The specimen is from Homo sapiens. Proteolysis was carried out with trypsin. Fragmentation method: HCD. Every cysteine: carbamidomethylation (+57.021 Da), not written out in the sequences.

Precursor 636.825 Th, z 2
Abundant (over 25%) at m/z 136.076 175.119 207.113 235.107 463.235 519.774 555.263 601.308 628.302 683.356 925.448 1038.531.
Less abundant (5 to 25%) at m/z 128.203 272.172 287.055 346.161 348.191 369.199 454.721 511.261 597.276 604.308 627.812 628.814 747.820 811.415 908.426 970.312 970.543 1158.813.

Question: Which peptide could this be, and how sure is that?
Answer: AYLNQKGEGHR (high, 99%)

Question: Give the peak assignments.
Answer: 555.26 [y5], 519.77 [y9++], 235.11 [b2], 207.11 [a2], 683.36 [y6], 925.45 [y8], 175.12 [y1], 1038.53 [y9], 601.31 [y10++], 463.24 [y8++], 136.08 [imm Y], 454.72 [y8-NH3++], 369.20 [y3], 811.42 [y7], 348.19 [b3], 511.26 [y9-NH3++], 908.43 [y8-NH3], 627.81 [precursor-H2O++]

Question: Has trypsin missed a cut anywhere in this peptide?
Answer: n = 1; after K6.